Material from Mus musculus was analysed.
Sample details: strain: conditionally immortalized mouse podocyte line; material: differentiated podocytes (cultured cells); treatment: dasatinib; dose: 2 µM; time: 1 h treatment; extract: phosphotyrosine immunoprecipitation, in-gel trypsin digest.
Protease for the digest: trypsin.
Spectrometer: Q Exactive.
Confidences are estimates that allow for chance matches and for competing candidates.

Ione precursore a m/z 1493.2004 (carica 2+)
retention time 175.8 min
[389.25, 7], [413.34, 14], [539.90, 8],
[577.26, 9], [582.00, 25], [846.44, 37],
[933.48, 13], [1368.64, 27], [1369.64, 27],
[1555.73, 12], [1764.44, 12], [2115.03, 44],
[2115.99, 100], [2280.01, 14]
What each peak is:
y(3) +LTR 389.25
y(7) 846.44
y(8) +S 933.48
y(13) 1368.64
y(13) 13C 1369.64
Top hit: SSLGLSYYPTSSTSSVSSSSSSPSSWLTR, probability 60%
Precursor neutral mass: 2984.386 Da